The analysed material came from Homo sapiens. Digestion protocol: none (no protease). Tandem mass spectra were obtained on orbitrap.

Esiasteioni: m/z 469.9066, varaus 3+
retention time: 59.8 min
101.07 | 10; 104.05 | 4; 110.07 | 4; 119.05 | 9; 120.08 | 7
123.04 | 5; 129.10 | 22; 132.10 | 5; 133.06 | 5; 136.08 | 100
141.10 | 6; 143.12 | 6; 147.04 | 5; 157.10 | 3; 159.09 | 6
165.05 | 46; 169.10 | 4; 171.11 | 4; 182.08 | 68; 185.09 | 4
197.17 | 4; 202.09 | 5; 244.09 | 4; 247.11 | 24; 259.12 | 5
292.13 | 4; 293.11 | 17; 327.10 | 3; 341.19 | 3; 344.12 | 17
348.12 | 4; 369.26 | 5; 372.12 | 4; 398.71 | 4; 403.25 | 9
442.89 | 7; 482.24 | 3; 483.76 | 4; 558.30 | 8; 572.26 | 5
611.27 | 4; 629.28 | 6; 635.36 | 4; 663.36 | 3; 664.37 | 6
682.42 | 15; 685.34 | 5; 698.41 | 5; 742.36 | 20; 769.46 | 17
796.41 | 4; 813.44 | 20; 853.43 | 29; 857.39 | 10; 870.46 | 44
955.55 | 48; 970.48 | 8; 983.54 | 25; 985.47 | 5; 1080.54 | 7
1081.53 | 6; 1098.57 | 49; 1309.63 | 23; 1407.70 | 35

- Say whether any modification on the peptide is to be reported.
  No, there is none to report.

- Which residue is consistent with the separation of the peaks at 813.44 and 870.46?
  Between the peaks lies a gap of 57.02, matching glycine (G), for which the residue mass is 57.02.

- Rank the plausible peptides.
  KIRWNDGLDQY
Posterior probability: 0.99

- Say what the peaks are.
  136.08 [immonium Y]; 143.12 [GL-CO internal]; 159.09 [immonium W]; 171.11 [GL internal]; 182.08 [y1+]; 244.09 [DQ internal]; 292.13 [y2-H2O+]; 293.11 [y2-NH3+]; 341.19 [b5-NH3++]; 398.71 [b6-NH3++]; 483.76 [b8-NH3++]; 572.26 [RWND internal]; 698.41 [b5+]; 796.41 [b6-NH3+]; 813.44 [b6+]; 853.43 [b7-NH3+]; 870.46 [b7+]; 955.55 [a8+]; 983.54 [b8+]; 1081.53 [b9-NH3+]; 1098.57 [b9+]; 1407.70 [p+]

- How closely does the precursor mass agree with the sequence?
  m/z (calc) = 469.9054; error = +2.6 ppm.

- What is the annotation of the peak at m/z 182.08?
  m/z 182.08 is due to y1+, that is, the last residue (Y), charge 1+.

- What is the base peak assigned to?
  m/z 136.08 is immonium Y: the immonium ion of tyrosine.